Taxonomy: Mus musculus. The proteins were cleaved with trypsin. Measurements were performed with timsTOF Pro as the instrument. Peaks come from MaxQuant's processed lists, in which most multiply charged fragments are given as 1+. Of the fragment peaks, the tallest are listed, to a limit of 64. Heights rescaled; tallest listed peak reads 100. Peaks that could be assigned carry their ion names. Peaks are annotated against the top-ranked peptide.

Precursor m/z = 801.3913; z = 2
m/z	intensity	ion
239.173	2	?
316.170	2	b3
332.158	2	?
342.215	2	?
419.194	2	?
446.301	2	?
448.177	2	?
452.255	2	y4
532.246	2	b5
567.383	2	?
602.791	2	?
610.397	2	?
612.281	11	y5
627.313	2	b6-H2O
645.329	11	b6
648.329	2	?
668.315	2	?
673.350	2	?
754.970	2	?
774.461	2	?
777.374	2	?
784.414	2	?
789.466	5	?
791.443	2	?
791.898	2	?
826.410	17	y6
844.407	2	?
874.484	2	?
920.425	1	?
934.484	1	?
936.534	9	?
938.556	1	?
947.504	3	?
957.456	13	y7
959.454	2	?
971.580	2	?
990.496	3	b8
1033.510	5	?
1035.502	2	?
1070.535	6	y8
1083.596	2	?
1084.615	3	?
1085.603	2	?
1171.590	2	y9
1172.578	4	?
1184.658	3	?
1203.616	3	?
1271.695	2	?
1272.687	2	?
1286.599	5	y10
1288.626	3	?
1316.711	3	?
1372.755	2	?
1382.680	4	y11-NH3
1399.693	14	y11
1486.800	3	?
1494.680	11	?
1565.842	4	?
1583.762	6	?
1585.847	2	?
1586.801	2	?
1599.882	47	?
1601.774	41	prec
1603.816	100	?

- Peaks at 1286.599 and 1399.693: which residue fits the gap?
  The separation is 113.094, consistent with leucine or isoleucine (L/I) at residue mass 113.084.

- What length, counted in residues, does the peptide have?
  Peptide length = 13 residues.

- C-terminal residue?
  K (lysine).

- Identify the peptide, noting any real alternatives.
  MALDTLMK[hydroxyisobutyryl]C[Carbamidomethyl]TFGK (90%)

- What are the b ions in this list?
  b3, b5, b6 and b8.

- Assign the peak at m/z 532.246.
  The peak at m/z 532.246 is assigned to b5, which represents the first 5 residues (MALDT), charge 1+.

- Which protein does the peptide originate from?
  Cytochrome P450 4B1 (Cyp4b1, Q64462), residues 187 to 199.

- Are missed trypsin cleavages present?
  Missed sites: 0.